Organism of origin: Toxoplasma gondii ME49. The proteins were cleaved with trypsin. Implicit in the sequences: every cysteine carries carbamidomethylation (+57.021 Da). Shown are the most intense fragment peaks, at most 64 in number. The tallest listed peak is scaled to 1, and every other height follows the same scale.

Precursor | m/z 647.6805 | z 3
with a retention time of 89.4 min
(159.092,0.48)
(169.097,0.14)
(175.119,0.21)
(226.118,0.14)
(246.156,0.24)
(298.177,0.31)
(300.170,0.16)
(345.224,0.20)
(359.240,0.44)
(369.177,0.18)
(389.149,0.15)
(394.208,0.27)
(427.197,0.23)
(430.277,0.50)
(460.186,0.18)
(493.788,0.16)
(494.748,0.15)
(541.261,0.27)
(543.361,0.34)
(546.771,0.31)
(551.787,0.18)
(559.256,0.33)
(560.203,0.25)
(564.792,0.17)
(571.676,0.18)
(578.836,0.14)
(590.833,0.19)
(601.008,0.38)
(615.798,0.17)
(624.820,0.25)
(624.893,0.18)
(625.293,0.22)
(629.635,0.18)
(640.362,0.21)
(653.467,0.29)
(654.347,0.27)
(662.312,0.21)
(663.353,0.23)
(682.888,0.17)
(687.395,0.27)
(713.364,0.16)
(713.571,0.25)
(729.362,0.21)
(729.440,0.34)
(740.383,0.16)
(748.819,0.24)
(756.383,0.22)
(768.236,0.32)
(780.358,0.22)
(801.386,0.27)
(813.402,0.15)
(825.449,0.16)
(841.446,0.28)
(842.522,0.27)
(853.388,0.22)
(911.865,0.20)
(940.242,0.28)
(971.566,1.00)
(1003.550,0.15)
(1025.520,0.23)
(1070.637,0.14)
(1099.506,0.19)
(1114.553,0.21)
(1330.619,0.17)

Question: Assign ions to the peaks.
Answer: W immonium at 159.092, y1 at 175.119, y2 at 246.156, y3 at 359.240, int(VEC) at 389.149, y4 at 430.277, b4 at 460.186, int(PQSVE) at 541.261, y5 at 543.361, b5 at 559.256, int(PQSVEI) at 654.347, y12-H2O++ at 682.888, y6 at 729.440, y7 at 842.522, b8-H2O at 853.388, y8 at 971.566, y9 at 1070.637, b10 at 1099.506

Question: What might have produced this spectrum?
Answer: AVECVPQSVEIWLALAR
Assignment confidence: very strong, 99%
Close rivals: n/a

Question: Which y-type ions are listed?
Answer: y1, y2, y3, y4, y5, y6, y7, y8 and y9.

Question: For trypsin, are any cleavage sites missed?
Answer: No site was missed.

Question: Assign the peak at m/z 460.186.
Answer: mz=460.186; ion=b4; description=the first 4 residues (AVEC), charge 1+